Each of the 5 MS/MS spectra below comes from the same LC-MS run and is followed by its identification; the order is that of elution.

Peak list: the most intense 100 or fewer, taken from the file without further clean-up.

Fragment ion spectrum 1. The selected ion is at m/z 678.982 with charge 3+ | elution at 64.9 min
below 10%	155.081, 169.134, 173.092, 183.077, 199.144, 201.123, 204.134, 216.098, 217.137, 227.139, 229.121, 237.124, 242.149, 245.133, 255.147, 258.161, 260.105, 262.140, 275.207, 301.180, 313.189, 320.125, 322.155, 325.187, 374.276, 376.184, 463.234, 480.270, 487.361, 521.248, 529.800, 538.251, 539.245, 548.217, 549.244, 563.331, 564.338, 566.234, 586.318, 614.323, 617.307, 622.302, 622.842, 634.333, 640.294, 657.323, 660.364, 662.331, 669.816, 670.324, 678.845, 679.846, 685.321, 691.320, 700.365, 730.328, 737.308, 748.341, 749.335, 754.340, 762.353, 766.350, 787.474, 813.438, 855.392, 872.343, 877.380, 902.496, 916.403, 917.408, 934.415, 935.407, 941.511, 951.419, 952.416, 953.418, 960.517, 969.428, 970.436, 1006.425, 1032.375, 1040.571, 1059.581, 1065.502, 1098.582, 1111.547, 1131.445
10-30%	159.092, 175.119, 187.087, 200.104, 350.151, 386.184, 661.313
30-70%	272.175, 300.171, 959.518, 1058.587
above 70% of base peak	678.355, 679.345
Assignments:
262.140 → y(2)
376.184 → y(3)
539.245 → y(4)
640.294 → y(5)
754.340 → y(6)
855.392 → y(7)
969.428 → y(8)
566.234 → b(5)
766.350 → b(7)
952.416 → b(8)
1065.502 → b(9)
748.341 → b(13)++
737.308 → y(6)-NH3
951.419 → y(8)-H2O
669.816 → y(11)-NH3++
183.077 → b(2)-H2O
548.217 → b(5)-H2O
661.313 → b(6)-H2O
749.335 → b(7)-NH3
934.415 → b(8)-H2O
173.092 → a(2)
159.092 → immonium W
670.324 → y(11)-NH3++ M+1
953.418 → b(8) M+1
970.436 → y(8) M+1
Interpretation: EANNHISWLNTNTYNDK with an M+1 precursor (almost certain)
Formula: C87H128N26O31
Measured neutral mass: 2033.924 Da (M+1 peak)

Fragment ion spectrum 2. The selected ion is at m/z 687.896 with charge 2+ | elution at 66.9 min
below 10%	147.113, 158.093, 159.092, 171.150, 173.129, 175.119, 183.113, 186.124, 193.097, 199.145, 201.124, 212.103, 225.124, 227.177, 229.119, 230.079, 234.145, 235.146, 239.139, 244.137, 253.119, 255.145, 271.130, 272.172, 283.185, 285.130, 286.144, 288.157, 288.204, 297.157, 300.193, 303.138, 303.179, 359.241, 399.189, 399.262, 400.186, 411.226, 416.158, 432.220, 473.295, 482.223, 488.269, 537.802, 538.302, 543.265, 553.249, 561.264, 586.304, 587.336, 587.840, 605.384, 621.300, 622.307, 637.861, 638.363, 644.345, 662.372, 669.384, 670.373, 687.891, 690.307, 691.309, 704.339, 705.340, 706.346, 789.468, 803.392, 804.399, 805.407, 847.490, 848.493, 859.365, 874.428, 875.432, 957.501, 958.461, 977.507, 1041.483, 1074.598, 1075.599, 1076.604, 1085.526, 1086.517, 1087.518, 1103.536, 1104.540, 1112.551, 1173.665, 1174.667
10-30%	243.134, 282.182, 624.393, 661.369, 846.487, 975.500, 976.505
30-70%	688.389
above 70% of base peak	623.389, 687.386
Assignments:
175.119 → y(1)
288.204 → y(2)
661.369 → y(5)
789.468 → y(6)
846.487 → y(7)
488.269 → y(8)++
1074.598 → y(9)
537.802 → y(9)++
1173.665 → y(10)
587.336 → y(10)++
637.861 → y(11)++
201.124 → b(2)
300.193 → b(3)
399.262 → b(4)
158.093 → y(1)-NH3
644.345 → y(5)-NH3
183.113 → b(2)-H2O
282.182 → b(3)-H2O
173.129 → a(2)
283.185 → b(3)-H2O M+1
538.302 → y(9)++ M+1
587.840 → y(10)++ M+1
638.363 → y(11)++ M+1
662.372 → y(5) M+1
847.490 → y(7) M+1
848.493 → y(7) M+2
1075.599 → y(9) M+1
1076.604 → y(9) M+2
1174.667 → y(10) M+1
Interpretation: VTVVEGKPFELR with an M+1 precursor (almost certain)
Formula: C63H104N16O18
Measured neutral mass: 1373.777 Da (M+1 peak)

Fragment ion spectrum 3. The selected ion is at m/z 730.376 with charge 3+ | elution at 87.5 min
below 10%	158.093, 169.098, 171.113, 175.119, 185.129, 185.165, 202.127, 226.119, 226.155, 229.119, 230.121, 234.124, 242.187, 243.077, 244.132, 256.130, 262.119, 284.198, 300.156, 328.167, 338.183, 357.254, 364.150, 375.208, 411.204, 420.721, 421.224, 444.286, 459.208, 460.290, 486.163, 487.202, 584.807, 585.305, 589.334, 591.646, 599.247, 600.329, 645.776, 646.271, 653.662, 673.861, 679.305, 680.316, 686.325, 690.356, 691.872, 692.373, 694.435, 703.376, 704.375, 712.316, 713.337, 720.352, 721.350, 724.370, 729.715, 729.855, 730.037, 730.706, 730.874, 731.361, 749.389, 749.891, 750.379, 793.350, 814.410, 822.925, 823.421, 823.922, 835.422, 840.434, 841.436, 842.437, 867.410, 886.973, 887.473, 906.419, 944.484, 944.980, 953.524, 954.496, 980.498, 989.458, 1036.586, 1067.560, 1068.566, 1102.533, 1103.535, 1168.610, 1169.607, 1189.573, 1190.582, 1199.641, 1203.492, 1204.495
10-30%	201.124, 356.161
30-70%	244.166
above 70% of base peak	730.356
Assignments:
175.119 → y(1)
460.290 → y(4)
589.334 → y(5)
703.376 → y(6)
840.434 → y(7)
420.721 → y(7)++
953.524 → y(8)
1067.560 → y(9)
1168.610 → y(10)
584.807 → y(10)++
691.872 → y(12)++
749.389 → y(13)++
822.925 → y(14)++
886.973 → y(15)++
944.484 → y(16)++
229.119 → b(2)
300.156 → b(3)
690.356 → b(6)
906.419 → b(8)
158.093 → y(1)-NH3
814.410 → y(14)-NH3++
1102.533 → b(10)-H2O
201.124 → a(2)
364.150 → int FDT
202.127 → a(2) M+1
230.121 → b(2) M+1
421.224 → y(7)++ M+1
585.305 → y(10)++ M+1
692.373 → y(12)++ M+1
704.375 → y(6) M+1
749.891 → y(13)++ M+1
823.421 → y(14)++ M+1
823.922 → y(14)++ M+2
841.436 → y(7) M+1
842.437 → y(7) M+2
887.473 → y(15)++ M+1
944.980 → y(16)++ M+1
1068.566 → y(9) M+1
1103.535 → b(10)-H2O M+1
1169.607 → y(10) M+1
Interpretation: DLADKFDTLTNLHNETLAR with an M+2 precursor (almost certain)
Formula: C94H151N27O33
Measured neutral mass: 2188.106 Da (M+2 peak)

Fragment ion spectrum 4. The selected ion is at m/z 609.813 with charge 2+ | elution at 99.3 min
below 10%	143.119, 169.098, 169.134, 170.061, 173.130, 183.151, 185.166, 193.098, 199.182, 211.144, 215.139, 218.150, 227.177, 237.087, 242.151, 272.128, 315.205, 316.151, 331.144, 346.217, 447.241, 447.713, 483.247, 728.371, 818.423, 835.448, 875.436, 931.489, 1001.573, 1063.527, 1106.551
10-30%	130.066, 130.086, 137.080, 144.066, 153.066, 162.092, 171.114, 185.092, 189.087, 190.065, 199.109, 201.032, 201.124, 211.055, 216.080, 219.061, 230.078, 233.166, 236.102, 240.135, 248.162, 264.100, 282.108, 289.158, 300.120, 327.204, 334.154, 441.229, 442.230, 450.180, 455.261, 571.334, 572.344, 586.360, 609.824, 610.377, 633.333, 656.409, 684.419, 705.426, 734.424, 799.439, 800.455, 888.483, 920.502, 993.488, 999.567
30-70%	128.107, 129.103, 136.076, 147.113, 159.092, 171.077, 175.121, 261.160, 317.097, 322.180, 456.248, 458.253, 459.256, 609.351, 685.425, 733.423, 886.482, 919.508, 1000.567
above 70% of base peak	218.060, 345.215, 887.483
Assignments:
175.121 → y(1)
458.253 → y(3)
571.334 → y(4)
684.419 → y(5)
799.439 → y(6)
886.482 → y(7)
999.567 → y(8)
218.060 → b(2)
331.144 → b(3)
441.229 → y(3)-NH3
190.065 → a(2)
159.092 → immonium W
219.061 → b(2) M+1
685.425 → y(5) M+1
887.483 → y(7) M+1
888.483 → y(7) M+2
1000.567 → y(8) M+1
1001.573 → y(8) M+2
Interpretation: GC[+57.0215]ISDIIPWR with an M+2 precursor (almost certain)
Formula: C54H85N15O15S
Measured neutral mass: 1217.611 Da (M+2 peak)

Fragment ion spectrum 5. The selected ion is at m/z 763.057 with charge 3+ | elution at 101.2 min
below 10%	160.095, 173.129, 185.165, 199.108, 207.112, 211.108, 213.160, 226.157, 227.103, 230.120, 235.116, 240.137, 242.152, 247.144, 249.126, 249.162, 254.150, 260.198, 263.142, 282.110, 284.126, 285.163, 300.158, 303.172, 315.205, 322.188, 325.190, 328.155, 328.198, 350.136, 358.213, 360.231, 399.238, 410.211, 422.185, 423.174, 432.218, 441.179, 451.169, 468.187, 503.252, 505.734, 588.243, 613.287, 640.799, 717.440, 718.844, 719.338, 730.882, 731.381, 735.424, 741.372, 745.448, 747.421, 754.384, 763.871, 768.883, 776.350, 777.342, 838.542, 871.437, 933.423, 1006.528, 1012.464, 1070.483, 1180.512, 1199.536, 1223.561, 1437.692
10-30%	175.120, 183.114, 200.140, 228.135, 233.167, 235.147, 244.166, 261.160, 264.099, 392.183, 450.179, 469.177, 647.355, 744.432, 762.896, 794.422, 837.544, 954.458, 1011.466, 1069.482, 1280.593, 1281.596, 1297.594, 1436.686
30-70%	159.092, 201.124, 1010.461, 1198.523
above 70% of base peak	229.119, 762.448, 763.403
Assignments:
199.108 → y(3)++
613.287 → y(5)
776.350 → y(6)
1010.461 → y(8)
505.734 → y(8)++
1223.561 → y(11)
1280.593 → y(12)
640.799 → y(12)++
1436.686 → y(14)
718.844 → y(14)++
229.119 → b(2)
392.183 → b(3)
211.108 → b(2)-H2O
201.124 → a(2)
254.150 → int GVP
360.231 → int VFL
410.211 → int YVF
230.120 → b(2) M+1
1011.466 → y(8) M+1
1012.464 → y(8) M+2
1281.596 → y(12) M+1
1437.692 → y(14) M+1
Interpretation: VEYVFLVGVGGGVPHYTDYSK with an M+1 precursor (almost certain)
Formula: C108H156N24O31
Measured neutral mass: 2286.149 Da (M+1 peak)

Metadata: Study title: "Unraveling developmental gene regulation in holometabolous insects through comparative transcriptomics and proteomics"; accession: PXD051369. Sample origin: Bombyx mori. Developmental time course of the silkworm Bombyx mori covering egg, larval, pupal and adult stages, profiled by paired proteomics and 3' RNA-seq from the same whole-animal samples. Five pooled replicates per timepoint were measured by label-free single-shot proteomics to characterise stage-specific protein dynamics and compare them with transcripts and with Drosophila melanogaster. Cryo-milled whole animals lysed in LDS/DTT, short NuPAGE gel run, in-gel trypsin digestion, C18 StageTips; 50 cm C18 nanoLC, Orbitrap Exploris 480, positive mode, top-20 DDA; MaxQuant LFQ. The protease here was trypsin. Mass spectrometer Orbitrap Exploris 480, fragmentation HCD.